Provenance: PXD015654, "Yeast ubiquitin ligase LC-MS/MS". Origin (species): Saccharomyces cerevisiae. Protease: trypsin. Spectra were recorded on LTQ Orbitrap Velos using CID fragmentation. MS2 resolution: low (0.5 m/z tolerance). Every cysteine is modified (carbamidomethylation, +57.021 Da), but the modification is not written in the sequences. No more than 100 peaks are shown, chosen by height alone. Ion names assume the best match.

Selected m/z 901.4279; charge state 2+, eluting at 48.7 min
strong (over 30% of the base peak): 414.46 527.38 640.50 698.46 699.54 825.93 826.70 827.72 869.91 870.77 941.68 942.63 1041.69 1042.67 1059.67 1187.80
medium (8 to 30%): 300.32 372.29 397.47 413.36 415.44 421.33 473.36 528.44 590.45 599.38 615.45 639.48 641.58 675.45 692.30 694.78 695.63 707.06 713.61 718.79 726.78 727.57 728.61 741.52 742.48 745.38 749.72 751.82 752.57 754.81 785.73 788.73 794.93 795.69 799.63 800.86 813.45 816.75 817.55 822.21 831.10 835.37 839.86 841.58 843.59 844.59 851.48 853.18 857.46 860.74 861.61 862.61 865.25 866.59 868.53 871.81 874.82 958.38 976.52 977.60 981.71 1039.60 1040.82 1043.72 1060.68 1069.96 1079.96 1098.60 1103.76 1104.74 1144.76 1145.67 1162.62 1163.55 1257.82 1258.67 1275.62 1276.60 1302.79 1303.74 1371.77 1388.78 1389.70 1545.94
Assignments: 300.32 = y2 | 372.29 = b4 | 414.46 = y3 | 415.44 = y3 iso1 | 527.38 = y4 | 528.44 = y4 iso1 | 615.45 = b6 | 640.50 = y5 | 641.58 = y5 iso1 | 745.38 = b7-NH3 | 826.70 = y6 | 861.61 = b8 | 862.61 = b8 iso1 | 941.68 = y7 | 942.63 = y7 iso1 | 976.52 = b9 | 977.60 = b9 iso1 | 1040.82 = y8 | 1145.67 = b10-NH3 | 1162.62 = b10 | 1163.55 = b10 iso1 | 1187.80 = y9 | 1258.67 = b11-NH3 | 1275.62 = b11 | 1302.79 = y10 | 1303.74 = y10 iso1 | 1371.77 = b12-NH3 | 1388.78 = b12 | 1389.70 = b12 iso1 | 1545.94 = y12
Best hit: AANDQDM(ox)VDWIINFK(+6)
How sure: confident, 99%
Next best: none
Modifications: oxidation on M7 and a heavy SILAC label on K15
Protein match: Pleckstrin homology domain protein OPY1 (OPY1, P38271)
Protein positions: 300-314
Organism: Saccharomyces cerevisiae
Measured neutral mass: 1800.841 Da